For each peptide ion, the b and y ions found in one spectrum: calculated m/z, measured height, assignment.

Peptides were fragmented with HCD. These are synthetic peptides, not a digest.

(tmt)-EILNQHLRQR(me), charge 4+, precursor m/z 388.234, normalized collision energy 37
189.135	0.16 [y1]
237.151	0.02 [y3^2]
241.817	0.01 [y5^3]
293.693	0.07 [y4^2]
317.193	0.06 [y2]
359.213	1.00 [b1]
360.212	0.16 [y8^3]
362.222	0.11 [y5^2]
426.252	0.08 [y6^2]
472.297	0.48 [b2]
473.294	0.14 [y3]
483.273	0.23 [y7^2]
539.815	0.04 [y8^2]
585.381	0.07 [b3]
586.378	0.04 [y4]
699.424	0.02 [b4]

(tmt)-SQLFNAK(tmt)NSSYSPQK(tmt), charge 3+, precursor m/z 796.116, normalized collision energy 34
317.202	0.33 [b1]
376.276	0.67 [y1]
445.261	0.50 [b2]
558.345	0.33 [b3]
601.387	1.00 [y3]
624.379	0.17 [b7^2]
681.401	0.33 [b8^2]
688.419	0.50 [y4]
705.413	0.17 [b4]
768.433	0.33 [b10^2]
784.446	0.17 [y10^2]
819.456	0.17 [b5]
851.482	0.17 [y5]
893.480	0.17 [b12^2]

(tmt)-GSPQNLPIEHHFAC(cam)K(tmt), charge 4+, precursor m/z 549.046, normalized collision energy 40
287.192	0.10 [b1]
374.224	1.00 [b2]
376.276	0.23 [y1]
446.239	0.24 [y5^2]
456.575	0.01 [y9^3]
471.276	0.02 [b3]
514.768	0.13 [y6^2]
536.306	0.28 [y2]
579.290	0.05 [y7^2]
599.335	0.64 [b4]
607.344	0.54 [y3]
635.832	0.06 [y8^2]
636.331	0.06 [y14^3]
684.358	0.23 [y9^2]
713.378	0.68 [b5]
754.412	0.62 [y4]
826.462	0.03 [b6]
891.471	0.34 [y5]
1028.530	0.04 [y6]
1157.572	0.02 [y7]

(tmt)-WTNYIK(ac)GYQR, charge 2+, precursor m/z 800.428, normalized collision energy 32
175.119	0.91 [y1]
303.178	0.12 [y2]
416.250	1.00 [b1]
517.297	0.40 [b2]
523.262	0.43 [y4]
539.300	0.09 [b6^2]
631.340	0.52 [b3]
693.368	0.33 [y5]
794.403	0.95 [b4]
806.452	0.24 [y6]
907.488	0.64 [b5]
969.515	0.24 [y7]
1077.593	0.32 [b6]
1083.558	0.30 [y8]
1134.615	0.27 [b7]
1184.606	0.79 [y9]
1297.678	0.07 [b8]
1425.736	0.14 [b9]